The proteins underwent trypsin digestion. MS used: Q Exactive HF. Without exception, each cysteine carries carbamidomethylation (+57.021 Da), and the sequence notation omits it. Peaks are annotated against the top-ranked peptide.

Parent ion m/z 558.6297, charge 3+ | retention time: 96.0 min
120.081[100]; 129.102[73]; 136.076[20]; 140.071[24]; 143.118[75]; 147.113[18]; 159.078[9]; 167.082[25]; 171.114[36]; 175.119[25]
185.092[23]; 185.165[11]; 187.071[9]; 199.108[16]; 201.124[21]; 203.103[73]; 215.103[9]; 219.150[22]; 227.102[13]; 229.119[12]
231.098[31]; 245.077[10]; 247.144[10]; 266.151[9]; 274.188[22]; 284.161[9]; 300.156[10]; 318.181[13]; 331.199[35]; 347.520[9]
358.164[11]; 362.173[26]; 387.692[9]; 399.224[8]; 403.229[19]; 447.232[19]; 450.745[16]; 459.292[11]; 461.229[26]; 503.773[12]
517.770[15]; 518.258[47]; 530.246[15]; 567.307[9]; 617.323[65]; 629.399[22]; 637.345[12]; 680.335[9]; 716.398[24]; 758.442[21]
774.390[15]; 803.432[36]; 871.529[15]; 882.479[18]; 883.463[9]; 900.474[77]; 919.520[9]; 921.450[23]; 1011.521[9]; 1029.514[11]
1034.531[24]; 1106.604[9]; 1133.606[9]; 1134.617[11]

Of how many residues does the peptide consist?
15 residues long.

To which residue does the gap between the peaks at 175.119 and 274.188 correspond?
Observed difference: 99.069. Matching residue: valine (V). Residue mass: 99.068.

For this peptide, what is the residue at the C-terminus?
Arginine, symbol R.

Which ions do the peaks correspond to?
* 175.119 = y1 +R
* 274.188 = y2 +V
* 403.229 = y3 +E
* 518.258 = y4 +D
* 617.323 = y5 +V
* 716.398 = y6 +V
* 803.432 = y7 +S
* 900.474 = y8 +P
* 450.745 = y8^2
* 1029.514 = y9 +E
* 171.114 = b2 +AV
* 318.181 = b3 +F
* 774.390 = b7
* 300.156 = y5-H2O^2
* 882.479 = y8-H2O
* 883.463 = y8-NH3
* 1011.521 = y9-H2O
* 143.118 = a2
* 167.082 = internal PS-H2O
* 185.092 = internal PS
* 199.108 = internal EP-CO
* 201.124 = internal DL-CO
* 215.103 = internal VD
* 219.150 = internal VF-CO
* 227.102 = internal EP
* 229.119 = internal DL
* 245.077 = internal DE
* 247.144 = internal VF
* 266.151 = internal PSV-H2O
* 284.161 = internal PSV
* 358.164 = internal DLE
* 362.173 = internal FVD
* 120.081 = immonium F

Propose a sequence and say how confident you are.
AVFVDLEPSVVDEVR (99%)

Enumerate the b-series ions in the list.
b2, b3 and b7.

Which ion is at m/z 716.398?
You are looking at y6 at m/z 716.398, which corresponds to the last 6 residues (VVDEVR), charge 1+.